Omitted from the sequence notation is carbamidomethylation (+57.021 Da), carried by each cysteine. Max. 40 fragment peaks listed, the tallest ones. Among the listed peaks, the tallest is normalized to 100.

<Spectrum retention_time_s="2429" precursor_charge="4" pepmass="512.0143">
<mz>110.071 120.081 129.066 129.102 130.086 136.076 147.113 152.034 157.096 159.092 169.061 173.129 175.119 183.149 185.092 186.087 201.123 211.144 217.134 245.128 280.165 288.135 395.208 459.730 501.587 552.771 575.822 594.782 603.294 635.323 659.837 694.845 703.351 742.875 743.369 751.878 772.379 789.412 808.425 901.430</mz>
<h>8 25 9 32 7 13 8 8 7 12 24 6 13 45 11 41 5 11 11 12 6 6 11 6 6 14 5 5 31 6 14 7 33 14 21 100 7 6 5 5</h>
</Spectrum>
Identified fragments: 110.071 immonium H, 120.081 immonium F, 136.076 immonium Y, 157.096 internal PS-28, 159.092 immonium W, 169.061 b2-17, 173.129 internal SI-28, 175.119 y1, 183.149 internal PI-28, 185.092 internal PS, 186.087 b2, 201.123 internal SI, 211.144 internal PI, 217.134 internal FP-28, 245.128 internal FP, 288.135 internal TW, 395.208 y6^2+, 459.730 y7^2+, 501.587 y12^3+, 552.771 y8^2+, 594.782 y9-17^2+, 603.294 y9^2+, 635.323 y5-17, 659.837 y10^2+, 694.845 y11-17^2+, 703.351 y11^2+, 742.875 y12-18^2+, 743.369 y12-17^2+, 751.878 y12^2+, 772.379 y6-17, 789.412 y6, 808.425 y13^2+, 901.430 y7-17
Best match: GQFPIPSITWEHTGRYR
Probability: 0.99
Other candidates: -
PTMs: none
Monoisotopic mass: 2044.0279 Da
Share of listed intensity explained: 88%
Backbone bonds with an ion: 10 of 16
Measured neutral mass: 2044.028 Da

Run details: Sample details: run type: standard. Fragmentation: HCD. These are synthetic peptides, not a digest.